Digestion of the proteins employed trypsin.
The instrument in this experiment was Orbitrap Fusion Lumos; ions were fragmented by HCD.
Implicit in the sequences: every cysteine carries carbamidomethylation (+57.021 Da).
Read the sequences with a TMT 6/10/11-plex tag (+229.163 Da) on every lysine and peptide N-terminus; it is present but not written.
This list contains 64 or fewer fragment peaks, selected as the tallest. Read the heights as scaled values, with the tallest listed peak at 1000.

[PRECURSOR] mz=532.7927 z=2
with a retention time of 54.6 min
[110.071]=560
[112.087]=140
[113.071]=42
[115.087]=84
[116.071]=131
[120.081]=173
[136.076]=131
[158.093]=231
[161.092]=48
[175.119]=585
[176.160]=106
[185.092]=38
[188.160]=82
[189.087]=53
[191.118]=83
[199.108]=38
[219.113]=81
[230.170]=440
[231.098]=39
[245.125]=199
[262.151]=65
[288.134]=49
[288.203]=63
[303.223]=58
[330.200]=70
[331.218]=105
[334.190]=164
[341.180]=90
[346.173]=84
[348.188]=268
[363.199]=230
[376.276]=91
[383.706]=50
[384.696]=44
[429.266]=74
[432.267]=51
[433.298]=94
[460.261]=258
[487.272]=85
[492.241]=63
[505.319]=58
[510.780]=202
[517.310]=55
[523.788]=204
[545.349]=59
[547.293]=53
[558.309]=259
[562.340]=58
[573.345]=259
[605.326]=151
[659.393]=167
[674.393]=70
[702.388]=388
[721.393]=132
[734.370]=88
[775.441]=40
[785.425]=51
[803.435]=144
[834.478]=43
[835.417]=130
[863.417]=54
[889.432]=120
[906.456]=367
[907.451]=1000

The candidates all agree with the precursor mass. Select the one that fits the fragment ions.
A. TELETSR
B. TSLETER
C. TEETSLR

Option A, TELETSR. Counting the matched b and y ions gives 11 for A, 3 for B and 6 for C.

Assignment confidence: 99%
Assigned peaks: imm. R-NH3 = 112.087, y1-NH3 = 158.093, y1 = 175.119, whole tag = 230.170, y2-NH3 = 245.125, y2 = 262.151, a1 = 303.223, b1 = 331.218, y3-NH3 = 346.173, y3 = 363.199, a2 = 432.267, b2 = 460.261, y4 = 492.241, p-H2O++ = 523.788, a3 = 545.349, b3 = 573.345, y5 = 605.326, a4 = 674.393, b4 = 702.388, y6 = 734.370, a5 = 775.441, b5-H2O = 785.425, b5 = 803.435